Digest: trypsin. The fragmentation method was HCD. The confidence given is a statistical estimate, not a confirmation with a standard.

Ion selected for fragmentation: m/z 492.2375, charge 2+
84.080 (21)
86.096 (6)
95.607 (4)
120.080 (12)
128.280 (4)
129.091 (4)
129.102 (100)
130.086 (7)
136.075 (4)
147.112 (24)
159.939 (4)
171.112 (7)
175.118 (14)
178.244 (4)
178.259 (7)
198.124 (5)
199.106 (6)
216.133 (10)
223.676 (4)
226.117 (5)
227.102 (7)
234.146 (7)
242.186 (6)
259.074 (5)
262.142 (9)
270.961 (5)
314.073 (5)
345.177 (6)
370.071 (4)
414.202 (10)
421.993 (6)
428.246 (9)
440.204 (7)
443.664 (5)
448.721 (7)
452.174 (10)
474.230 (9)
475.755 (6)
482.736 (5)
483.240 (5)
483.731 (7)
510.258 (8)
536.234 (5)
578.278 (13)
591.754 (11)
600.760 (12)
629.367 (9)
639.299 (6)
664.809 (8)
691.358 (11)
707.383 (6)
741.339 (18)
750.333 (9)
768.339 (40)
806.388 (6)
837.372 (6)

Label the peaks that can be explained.
147.112 = y1 +K | 262.142 = y2 +D | 510.258 = y4 +TF | 639.299 = y5 +E | 768.339 = y6 +E | 448.721 = y7^2 +K | 216.133 = b2 +SK | 345.177 = b3 +E | 837.372 = b7 | 129.102 = y1-H2O | 130.086 = y1-NH3 | 750.333 = y6-H2O | 440.204 = y7-NH3^2 | 198.124 = b2-H2O | 199.106 = b2-NH3 | 483.240 = precursor-H2O^2 | 483.731 = precursor-NH3^2 | 84.080 = immonium K-NH3 | 120.080 = immonium F

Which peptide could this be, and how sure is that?
#1 SKEETFDK (99%)

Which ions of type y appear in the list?
y1, y2, y4, y5, y6 and y7.

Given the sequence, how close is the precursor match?
With a calculated m/z of 492.2376, the error comes to -0.3 ppm.

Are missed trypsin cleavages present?
The chain stayed uncut after K2, which makes 1.